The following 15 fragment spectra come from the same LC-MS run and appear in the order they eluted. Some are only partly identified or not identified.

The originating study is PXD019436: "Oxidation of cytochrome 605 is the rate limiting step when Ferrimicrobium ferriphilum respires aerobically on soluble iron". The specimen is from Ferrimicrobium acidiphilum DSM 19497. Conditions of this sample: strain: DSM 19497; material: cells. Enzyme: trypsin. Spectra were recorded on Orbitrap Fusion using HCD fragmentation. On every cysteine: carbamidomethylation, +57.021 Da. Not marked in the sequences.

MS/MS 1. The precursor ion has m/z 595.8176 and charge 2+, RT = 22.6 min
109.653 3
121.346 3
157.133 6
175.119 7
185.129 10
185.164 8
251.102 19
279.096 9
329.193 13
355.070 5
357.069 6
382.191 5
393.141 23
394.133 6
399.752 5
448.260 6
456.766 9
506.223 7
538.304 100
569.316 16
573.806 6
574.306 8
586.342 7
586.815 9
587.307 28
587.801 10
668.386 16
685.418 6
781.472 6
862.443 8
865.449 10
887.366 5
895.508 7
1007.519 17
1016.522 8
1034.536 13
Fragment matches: 175.119: y1; 251.102: a2; 279.096: b2; 329.193: y3; 393.141: b3; 399.752: y7²⁺; 448.260: y8-NH3²⁺; 456.766: y8²⁺; 506.223: b4; 538.304: y9²⁺; 569.316: y5-NH3; 586.342: y5; 586.815: precursor-H2O²⁺; 587.307: precursor-NH3²⁺; 668.386: y6-NH3; 685.418: y6; 781.472: y7-NH3; 862.443: b7; 895.508: y8-NH3; 1016.522: b9
Proposed sequence: DYNLVTRPGR
Confidence: high
Mods: none | Theoretical neutral mass: 1189.6204 Da | Mass error: +0.2 ppm | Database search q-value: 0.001 | Source protein: Cytochrome bc1 complex Rieske iron-sulfur subunit (aioB, A0A0D8FXA0)

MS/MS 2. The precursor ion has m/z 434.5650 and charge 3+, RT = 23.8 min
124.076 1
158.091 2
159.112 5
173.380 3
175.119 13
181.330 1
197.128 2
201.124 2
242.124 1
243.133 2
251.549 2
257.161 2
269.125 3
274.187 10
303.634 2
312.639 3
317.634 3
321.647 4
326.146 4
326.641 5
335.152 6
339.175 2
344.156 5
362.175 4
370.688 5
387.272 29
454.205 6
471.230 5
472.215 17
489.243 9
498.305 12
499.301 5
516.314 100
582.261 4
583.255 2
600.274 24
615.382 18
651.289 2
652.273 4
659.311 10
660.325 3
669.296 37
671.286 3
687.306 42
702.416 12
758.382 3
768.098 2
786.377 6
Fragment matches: 158.091: y1-NH3; 175.119: y1; 243.133: EL internal; 257.161: y2-NH3; 269.125: b2-NH3; 274.187: y2; 335.152: b6-H2O²⁺; 339.175: b3-H2O; 344.156: b6²⁺; 387.272: y3; 454.205: b4-H2O; 471.230: RAN[Deamidated]Q internal; 472.215: b4; 498.305: y4-H2O; 516.314: y4; 582.261: b5-H2O; 600.274: b5; 615.382: y5; 659.311: a6; 669.296: b6-H2O; 687.306: b6; 702.416: y6; 758.382: a7; 786.377: b7
Proposed sequence: ERAN[Deamidated]QSVELVR
Confidence: medium
Lower-ranked matches: ERANQ[Deamidated]SVELVR - very low
Source protein: DNA-directed RNA polymerase subunit beta' (rpoC, A0A0D8FX28)

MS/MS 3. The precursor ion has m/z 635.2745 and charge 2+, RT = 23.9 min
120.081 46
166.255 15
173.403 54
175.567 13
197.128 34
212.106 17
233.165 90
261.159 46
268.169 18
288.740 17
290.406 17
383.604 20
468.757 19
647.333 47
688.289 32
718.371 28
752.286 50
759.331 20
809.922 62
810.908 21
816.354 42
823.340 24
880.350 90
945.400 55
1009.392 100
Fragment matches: 120.081: imm. F; 233.165: a2; 261.159: b2; 688.289: y6-CH4SO; 752.286: y6; 759.331: y7-CH4SO; 816.354: y8-CH4SO; 823.340: y7; 880.350: y8; 945.400: y9-CH4SO; 1009.392: y9
Proposed sequence: LFEGAGDEEM[Oxidation]R
Confidence: fairly high
Mods: oxidation on M10 | Theoretical neutral mass: 1268.5343 Da | Mass error: +0.1 ppm | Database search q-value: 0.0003 | Source protein: Cytochrome bc1 complex Rieske iron-sulfur subunit (aioB, A0A0D8FXA0)

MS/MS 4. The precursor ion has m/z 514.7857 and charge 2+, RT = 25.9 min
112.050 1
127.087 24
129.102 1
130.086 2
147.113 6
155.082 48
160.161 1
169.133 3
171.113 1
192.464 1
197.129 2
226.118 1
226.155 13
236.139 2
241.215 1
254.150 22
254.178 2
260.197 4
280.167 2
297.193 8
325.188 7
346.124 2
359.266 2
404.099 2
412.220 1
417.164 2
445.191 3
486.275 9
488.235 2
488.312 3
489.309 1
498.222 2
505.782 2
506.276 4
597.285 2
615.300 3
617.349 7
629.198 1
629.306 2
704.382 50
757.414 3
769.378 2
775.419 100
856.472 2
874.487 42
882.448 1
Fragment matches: 127.087: a2; 129.102: y1-H2O; 130.086: y1-NH3; 147.113: y1; 155.082: b2; 169.133: PV-CO internal; 171.113: VA internal; 197.129: PV internal; 226.155: a3; 236.139: b3-H2O; 254.150: b3; 260.197: y2; 297.193: a4; 325.188: b4; 346.124: SQ[Deamidated]E internal; 359.266: y3; 412.220: b5; 417.164: ASQ[Deamidated]E internal; 445.191: SQ[Deamidated]EV internal; 486.275: y9²⁺; 488.312: y4; 505.782: precursor-H2O²⁺; 506.276: precursor-NH3²⁺; 617.349: y5; 704.382: y6; 757.414: y7-H2O; 769.378: b8; 775.419: y7; 856.472: y8-H2O; 874.487: y8; 882.448: b9
Proposed sequence: GPVASQ[Deamidated]EVIK
Confidence: high
Mods: deamidation on Q6 | Theoretical neutral mass: 1027.5550 Da | Mass error: +1.8 ppm | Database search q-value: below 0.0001 | Source protein: Potassium-transporting ATPase potassium-binding subunit (kdpA2, A0A0D8FVZ9)

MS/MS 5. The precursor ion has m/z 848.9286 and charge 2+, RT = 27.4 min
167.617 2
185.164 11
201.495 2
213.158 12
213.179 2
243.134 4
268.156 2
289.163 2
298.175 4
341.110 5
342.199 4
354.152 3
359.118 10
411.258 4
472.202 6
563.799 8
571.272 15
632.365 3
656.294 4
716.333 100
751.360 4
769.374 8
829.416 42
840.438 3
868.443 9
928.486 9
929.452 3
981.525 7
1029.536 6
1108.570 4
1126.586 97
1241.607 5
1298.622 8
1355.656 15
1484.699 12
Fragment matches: 185.164: a2; 213.158: b2; 243.134: LE internal; 289.163: y3; 298.175: PTV internal; 342.199: b3; 359.118: EGGD internal; 411.258: PTVI internal; 563.799: y11²⁺; 571.272: b6; 716.333: y7; 751.360: b8-H2O; 769.374: b8; 829.416: y8; 868.443: b9; 928.486: y9; 981.525: b10; 1029.536: y10; 1108.570: y11-H2O; 1126.586: y11; 1241.607: y12; 1355.656: y14; 1484.699: y15
Proposed sequence: VLEGGDPTVIPNSEGGR
Confidence: high
Mods: none | Theoretical neutral mass: 1695.8428 Da | Mass error: -0.1 ppm | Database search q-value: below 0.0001 | Source protein: Chaperone protein DnaK (dnaK, A0A0D8FY77)

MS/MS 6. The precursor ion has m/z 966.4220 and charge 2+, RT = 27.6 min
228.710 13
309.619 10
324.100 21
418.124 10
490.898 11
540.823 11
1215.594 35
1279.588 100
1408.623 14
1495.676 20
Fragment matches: 324.100: b2; 1279.588: y13; 1408.623: y14; 1495.676: y15
Proposed sequence: YCLSEPDAGSDVAAM[Oxidation]TTK
Confidence: low

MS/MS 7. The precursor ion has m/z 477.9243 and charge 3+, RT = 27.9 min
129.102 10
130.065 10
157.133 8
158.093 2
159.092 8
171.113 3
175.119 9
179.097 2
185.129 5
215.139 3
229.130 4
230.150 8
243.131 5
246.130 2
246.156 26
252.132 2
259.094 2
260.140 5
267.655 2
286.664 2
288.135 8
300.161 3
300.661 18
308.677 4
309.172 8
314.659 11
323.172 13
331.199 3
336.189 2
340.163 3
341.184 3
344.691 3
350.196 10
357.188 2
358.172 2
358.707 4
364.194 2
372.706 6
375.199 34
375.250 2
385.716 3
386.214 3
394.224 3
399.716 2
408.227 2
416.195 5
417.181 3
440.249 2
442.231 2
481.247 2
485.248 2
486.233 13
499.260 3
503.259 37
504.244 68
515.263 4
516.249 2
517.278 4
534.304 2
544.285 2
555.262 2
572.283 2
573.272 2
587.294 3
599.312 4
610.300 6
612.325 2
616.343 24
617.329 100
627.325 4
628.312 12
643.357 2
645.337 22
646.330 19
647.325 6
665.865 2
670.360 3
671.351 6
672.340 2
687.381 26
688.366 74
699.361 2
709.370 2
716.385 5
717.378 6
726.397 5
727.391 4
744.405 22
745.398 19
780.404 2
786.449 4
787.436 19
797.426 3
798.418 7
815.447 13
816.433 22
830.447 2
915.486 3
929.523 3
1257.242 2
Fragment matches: 157.133: AL-CO internal; 158.093: y1-NH3; 159.092: imm. W; 171.113: VA internal; 175.119: y1; 179.097: y3-H2O²⁺; 185.129: AL internal; 229.130: y2-NH3; 230.150: b2; 246.156: y2; 259.094: Q[Deamidated]E internal; 260.140: TW-CO internal; 288.135: TW internal; 300.161: y5-H2O²⁺; 309.172: y5²⁺; 314.659: b5-NH3²⁺; 323.172: b5²⁺; 331.199: b3; 344.691: y6²⁺; 357.188: y3-H2O; 358.172: y3-NH3; 364.194: b6-NH3²⁺; 372.706: b6²⁺; 375.199: y3; 394.224: y7²⁺; 399.716: b7-NH3²⁺; 408.227: b7²⁺; 416.195: TWQ internal; 486.233: y4-H2O; 499.260: b4-H2O; 504.244: y4; 515.263: TWQV internal; 517.278: b4; 599.312: y5-H2O; 617.329: y5; 627.325: b5-H2O; 628.312: b5-NH3; 645.337: b5; 665.865: y11²⁺; 670.360: y6-H2O; 688.366: y6; 716.385: precursor²⁺; 726.397: b6-H2O; 727.391: b6-NH3; 744.405: b6; 787.436: y7; 797.426: b7-H2O; 798.418: b7-NH3; 815.447: b7; 915.486: y8
Proposed sequence: TKTWQVALQ[Deamidated]EAR
Confidence: very low

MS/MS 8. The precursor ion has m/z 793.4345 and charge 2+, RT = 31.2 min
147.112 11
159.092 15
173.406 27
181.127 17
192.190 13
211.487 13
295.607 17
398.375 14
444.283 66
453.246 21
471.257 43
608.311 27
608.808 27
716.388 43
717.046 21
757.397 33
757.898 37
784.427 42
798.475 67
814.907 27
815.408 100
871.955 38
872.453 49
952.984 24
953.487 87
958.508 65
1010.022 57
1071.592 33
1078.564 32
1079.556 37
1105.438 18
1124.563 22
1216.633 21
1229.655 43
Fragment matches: 147.112: y1; 444.283: y4; 784.427: precursor-H2O²⁺; 798.475: y8; 958.508: y9; 1071.592: y10; 1229.655: y12
Proposed sequence: ALATGTICPGSIPLSK
Confidence: fairly high
Mods: only the fixed ones | Theoretical neutral mass: 1584.8545 Da | Mass error: -0.1 ppm | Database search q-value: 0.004 | Source protein: Uncharacterized protein (FEAC_25880, A0A0D8FQY1)

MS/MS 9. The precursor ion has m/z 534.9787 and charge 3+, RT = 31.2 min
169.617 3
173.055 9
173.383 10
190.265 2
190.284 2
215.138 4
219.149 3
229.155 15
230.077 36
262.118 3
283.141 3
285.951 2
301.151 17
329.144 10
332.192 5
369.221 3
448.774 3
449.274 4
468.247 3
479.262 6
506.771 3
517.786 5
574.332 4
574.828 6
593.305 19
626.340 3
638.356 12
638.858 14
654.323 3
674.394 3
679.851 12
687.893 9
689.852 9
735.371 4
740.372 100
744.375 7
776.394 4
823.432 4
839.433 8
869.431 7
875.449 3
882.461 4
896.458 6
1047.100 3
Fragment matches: 229.155: y2; 468.247: b9²⁺; 517.786: b10²⁺; 574.332: b11²⁺; 638.356: b12²⁺; 638.858: b12²⁺ M+1; 687.893: b13²⁺
Proposed sequence: KPATLETGHVLQVPL
Confidence: medium

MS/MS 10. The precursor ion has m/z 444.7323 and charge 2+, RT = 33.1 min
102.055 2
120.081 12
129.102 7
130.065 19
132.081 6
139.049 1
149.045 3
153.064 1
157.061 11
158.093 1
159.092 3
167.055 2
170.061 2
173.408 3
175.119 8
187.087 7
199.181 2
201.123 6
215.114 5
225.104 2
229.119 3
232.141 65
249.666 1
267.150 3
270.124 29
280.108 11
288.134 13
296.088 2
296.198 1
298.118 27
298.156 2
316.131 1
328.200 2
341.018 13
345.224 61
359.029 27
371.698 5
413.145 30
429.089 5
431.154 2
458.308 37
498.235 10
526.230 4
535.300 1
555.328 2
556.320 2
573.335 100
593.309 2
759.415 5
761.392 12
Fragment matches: 102.055: a1; 158.093: y1-NH3; 159.092: imm. W; 175.119: y1; 201.123: DL-CO internal; 215.114: y2-NH3; 229.119: DL internal; 232.141: y2; 288.134: a2; 298.118: b2-H2O; 316.131: b2; 328.200: y3-NH3; 345.224: y3; 371.698: y6-NH3²⁺; 413.145: b3-H2O; 431.154: b3; 458.308: y4; 526.230: b4-H2O; 555.328: y5-H2O; 573.335: y5; 759.415: y6
Proposed sequence: EWDLIGR
Confidence: high
Mods: none | Theoretical neutral mass: 887.4501 Da | Mass error: -0.1 ppm | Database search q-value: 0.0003 | Source protein: L-glyceraldehyde 3-phosphate reductase (gpr2, A0A0D8FTV8)

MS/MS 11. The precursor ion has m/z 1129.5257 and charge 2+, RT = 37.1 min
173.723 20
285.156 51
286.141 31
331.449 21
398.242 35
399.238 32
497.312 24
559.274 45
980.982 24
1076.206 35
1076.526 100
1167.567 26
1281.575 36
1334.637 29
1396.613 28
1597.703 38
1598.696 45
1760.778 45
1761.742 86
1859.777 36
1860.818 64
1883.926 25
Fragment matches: 285.156: b3; 398.242: b4; 497.312: b5; 1167.567: y10; 1396.613: y12; 1598.696: y14; 1761.742: y15; 1860.818: y16
Proposed sequence: NVAIVYDSNDFDQSQ[Deamidated]AETLK
Confidence: low
Lower-ranked matches: NVAIVYDSNDFDQ[Deamidated]SQAETLK - very low

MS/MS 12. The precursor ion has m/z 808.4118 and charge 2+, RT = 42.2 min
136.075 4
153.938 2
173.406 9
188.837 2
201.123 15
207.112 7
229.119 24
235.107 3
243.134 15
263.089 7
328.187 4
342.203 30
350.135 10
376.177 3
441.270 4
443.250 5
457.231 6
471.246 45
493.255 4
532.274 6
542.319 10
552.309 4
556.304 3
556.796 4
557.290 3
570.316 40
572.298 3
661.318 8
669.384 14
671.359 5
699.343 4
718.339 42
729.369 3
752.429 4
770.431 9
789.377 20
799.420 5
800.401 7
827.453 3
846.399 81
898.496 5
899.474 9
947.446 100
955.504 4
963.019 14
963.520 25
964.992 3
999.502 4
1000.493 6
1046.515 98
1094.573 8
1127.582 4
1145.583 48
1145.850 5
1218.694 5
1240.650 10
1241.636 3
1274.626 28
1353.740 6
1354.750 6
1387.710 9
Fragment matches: 201.123: a2; 229.119: b2; 243.134: LE internal; 263.089: y2; 328.187: EVV internal; 342.203: b3; 376.177: y3; 441.270: LEVV internal; 443.250: a4; 471.246: b4; 532.274: y4; 542.319: a5; 552.309: b5-H2O; 570.316: b5; 661.318: y5; 669.384: b6; 718.339: y6; 770.431: b7; 789.377: y7; 827.453: b8; 846.399: y8; 898.496: b9; 947.446: y9; 955.504: b10; 1046.515: y10; 1127.582: y11-H2O; 1145.583: y11; 1240.650: b12; 1274.626: y12; 1353.740: b13; 1354.750: b13 M+1; 1387.710: y13
Proposed sequence: DILEVVTGAGERLDE
Confidence: high
Mods: none | Theoretical neutral mass: 1614.8101 Da | Mass error: -0.6 ppm | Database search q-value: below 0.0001 | Source protein: Malyl-CoA lyase (mcl1, A0A0D8FWP4)

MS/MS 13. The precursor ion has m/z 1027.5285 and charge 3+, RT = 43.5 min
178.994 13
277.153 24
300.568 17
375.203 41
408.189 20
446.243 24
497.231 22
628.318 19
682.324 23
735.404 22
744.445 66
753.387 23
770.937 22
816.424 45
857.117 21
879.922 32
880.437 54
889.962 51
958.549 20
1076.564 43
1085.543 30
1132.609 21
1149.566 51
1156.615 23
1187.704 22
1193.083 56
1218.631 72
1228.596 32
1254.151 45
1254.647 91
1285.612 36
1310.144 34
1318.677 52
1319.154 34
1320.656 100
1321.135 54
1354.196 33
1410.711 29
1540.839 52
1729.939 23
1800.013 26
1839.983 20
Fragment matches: 375.203: b3; 446.243: b4; 628.318: b6-NH3; 744.445: y6; 770.937: y13²⁺; 958.549: y8; 1132.609: y20²⁺; 1218.631: y22²⁺; 1254.151: y23²⁺; 1254.647: y23²⁺ M+1; 1410.711: y26²⁺; 1540.839: y13
Proposed sequence: FLNAQAGDLSTYATSPIWSVVDGPW[Oxidation]KLK
Confidence: very low
Lower-ranked matches: FLNAQAGDLSTYATSPIWSVVDGP[Oxidation]WKLK - very low

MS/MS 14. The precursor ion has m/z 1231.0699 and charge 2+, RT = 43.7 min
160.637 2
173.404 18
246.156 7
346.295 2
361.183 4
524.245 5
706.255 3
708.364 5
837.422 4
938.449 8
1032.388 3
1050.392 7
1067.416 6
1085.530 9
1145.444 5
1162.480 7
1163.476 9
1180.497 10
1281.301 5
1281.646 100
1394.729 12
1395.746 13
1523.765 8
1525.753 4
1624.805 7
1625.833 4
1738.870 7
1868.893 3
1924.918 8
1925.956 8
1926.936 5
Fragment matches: 246.156: y2; 361.183: y3; 524.245: y4; 706.255: b7-NH3; 708.364: y6; 837.422: y7; 938.449: y8; 1050.392: b10-NH3; 1067.416: b10; 1085.530: y9; 1162.480: b11-H2O; 1163.476: b11-NH3; 1180.497: b11; 1281.646: y11; 1394.729: y12; 1523.765: y13; 1624.805: y14; 1738.870: y15; 1924.918: y17
Proposed sequence: SMGNFGQ[Deamidated]NTEIPVFTEALYDAR
Confidence: medium
Lower-ranked matches: SMGN[Deamidated]FGQNTEIPVFTEALYDAR - very low
Source protein: Heavy metal-binding domain-containing protein (FEAC_28580, A0A0D8FQK1)

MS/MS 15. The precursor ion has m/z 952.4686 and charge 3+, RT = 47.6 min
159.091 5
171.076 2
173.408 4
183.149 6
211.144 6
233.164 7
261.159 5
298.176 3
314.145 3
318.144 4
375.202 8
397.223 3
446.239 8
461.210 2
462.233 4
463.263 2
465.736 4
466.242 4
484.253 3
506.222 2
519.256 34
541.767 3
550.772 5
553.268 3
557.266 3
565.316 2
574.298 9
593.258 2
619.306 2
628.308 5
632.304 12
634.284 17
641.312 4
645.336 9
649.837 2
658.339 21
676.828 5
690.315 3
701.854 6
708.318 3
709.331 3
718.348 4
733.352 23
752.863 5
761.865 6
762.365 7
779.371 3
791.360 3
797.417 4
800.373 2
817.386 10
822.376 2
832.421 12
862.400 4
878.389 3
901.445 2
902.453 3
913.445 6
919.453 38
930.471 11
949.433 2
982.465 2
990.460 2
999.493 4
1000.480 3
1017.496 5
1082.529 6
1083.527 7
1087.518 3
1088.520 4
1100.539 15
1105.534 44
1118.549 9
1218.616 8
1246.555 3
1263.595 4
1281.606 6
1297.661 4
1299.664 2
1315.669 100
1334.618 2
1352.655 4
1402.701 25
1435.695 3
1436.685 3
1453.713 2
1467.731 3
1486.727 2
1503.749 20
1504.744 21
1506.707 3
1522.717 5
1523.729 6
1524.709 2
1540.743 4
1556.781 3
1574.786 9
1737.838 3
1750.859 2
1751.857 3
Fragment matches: 159.091: imm. W; 183.149: PI-CO internal; 211.144: PI internal; 233.164: a2; 261.159: b2; 298.176: SPI internal; 314.145: NAQ internal; 375.202: b3; 397.223: PIW internal; 446.239: b4; 462.233: y3; 484.253: SPIW internal; 519.256: y4; 553.268: y9²⁺; 557.266: b5-NH3; 574.298: b5; 628.308: b6-NH3; 634.284: y5; 645.336: b6; 658.339: y11²⁺; 701.854: y12²⁺; 733.352: y6; 817.386: b8; 832.421: y7; 901.445: y8-H2O; 913.445: b9-NH3; 919.453: y8; 930.471: b9; 999.493: b10-H2O; 1000.480: b10-NH3; 1017.496: b10; 1087.518: y9-H2O; 1100.539: b11-H2O; 1105.534: y9; 1118.549: b11; 1218.616: y10; 1263.595: b12-H2O; 1281.606: b12; 1297.661: y11-H2O; 1315.669: y11; 1352.655: b13; 1402.701: y12; 1435.695: b14-H2O; 1486.727: y13-NH3; 1503.749: y13; 1504.744: y13 M+1; 1522.717: b15-H2O; 1523.729: b15-H2O M+1; 1556.781: y14-H2O; 1574.786: y14; 1737.838: y15; 1750.859: b17; 1751.857: b17 M+1
Proposed sequence: FLNAQAGDLSTYATSPIWSVVDGPW[Dioxidation]K
Confidence: fairly high
Mods: dioxidation on W25 | Theoretical neutral mass: 2854.3814 Da | Mass error: +0.9 ppm | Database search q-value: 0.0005 | Source protein: Periplasmic oligopeptide-binding protein (oppA, A0A0D8FXN5)